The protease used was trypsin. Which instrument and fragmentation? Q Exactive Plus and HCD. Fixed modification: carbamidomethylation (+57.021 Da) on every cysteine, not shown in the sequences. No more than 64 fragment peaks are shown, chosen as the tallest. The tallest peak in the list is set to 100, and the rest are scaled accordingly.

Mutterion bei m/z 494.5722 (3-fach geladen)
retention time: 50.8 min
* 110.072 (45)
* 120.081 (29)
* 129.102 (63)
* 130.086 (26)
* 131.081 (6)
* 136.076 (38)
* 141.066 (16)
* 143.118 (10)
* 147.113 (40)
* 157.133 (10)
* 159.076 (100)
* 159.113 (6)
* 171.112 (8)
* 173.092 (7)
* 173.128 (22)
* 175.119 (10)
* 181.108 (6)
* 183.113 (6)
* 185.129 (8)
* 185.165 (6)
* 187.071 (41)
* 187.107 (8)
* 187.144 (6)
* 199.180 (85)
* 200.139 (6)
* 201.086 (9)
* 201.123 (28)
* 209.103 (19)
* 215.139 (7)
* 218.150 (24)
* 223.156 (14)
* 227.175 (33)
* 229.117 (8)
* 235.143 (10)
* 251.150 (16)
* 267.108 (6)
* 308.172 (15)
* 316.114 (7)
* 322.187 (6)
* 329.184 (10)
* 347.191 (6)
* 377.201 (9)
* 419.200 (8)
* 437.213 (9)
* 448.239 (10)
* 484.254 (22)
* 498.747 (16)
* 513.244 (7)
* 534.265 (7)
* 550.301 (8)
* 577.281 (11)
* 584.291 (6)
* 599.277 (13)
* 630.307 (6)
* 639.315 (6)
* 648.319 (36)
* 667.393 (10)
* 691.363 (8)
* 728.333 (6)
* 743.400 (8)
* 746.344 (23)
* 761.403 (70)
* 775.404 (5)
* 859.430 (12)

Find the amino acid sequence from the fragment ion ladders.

Charge 3+ and m/z 494.5722 put the neutral mass of the precursor at 1480.695 Da.

y series, C-terminal residue first, counted from water plus a proton (19.018):
y1 147.113: +128.095 = K
y2 218.150: +71.037 = A
y3 347.191: +129.041 = E
y4 484.254: +137.063 = H
y5 599.277: +115.023 = possibly D
y6 746.344: +147.067 = F
y7 859.430: +113.086 = L/I
Last y -> MH+ (whole peptide): 622.27 = a stretch of undetermined residues

We read the b series from the N-terminus, starting from a proton (1.007):
b(n) 187.071: +186.064 = a gap that could be W, or A + D, or E + G
b(n) 316.114: +129.043 = E

From b 316.114, y 859.430 and the neutral mass: 307.17 = a stretch of undetermined residues

Partial sequence: (186.064 Da)E(307.17 Da)LF(115.023 Da)HEAK. Leu and Ile weigh the same, so both are written L.

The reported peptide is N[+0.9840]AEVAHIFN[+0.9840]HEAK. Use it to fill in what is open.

- N[+0.9840]A: calculated 186.064, observed 186.064
- VAH: calculated 307.164, observed 307.17
- N[+0.9840]: calculated 115.027, observed 115.023
Its calculated mass is 1480.695 Da, and the precursor gives 1480.695.

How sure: very strong, 98%
Labelled peaks: [(159.076, "a2"), (129.102, "y1-H2O"), (110.072, "H immonium"), (187.071, "b2"), (147.113, "y1"), (648.319, "y11^2+"), (120.081, "F immonium"), (201.123, "y2-NH3"), (130.086, "y1-NH3"), (218.150, "y2"), (746.344, "y6"), (484.254, "y4"), (209.103, "internal AH"), (251.150, "internal HI"), (498.747, "y8^2+"), (308.172, "internal VAH"), (223.156, "internal HI-CO"), (599.277, "y5"), (859.430, "y7"), (143.118, "internal VA-CO"), (329.184, "y3-H2O"), (437.213, "internal EVAH"), (201.086, "internal AE"), (229.117, "internal EV"), (171.112, "internal VA"), (316.114, "b3"), (513.244, "internal HIFN[+0.9840]"), (534.265, "y9^2+"), (173.092, "internal AE-CO"), (267.108, "internal HE"), (322.187, "internal AHI"), (200.139, "y2-H2O"), (347.191, "y3"), (639.315, "y11-H2O^2+"), (728.333, "y6-H2O"), (181.108, "internal AH-CO")]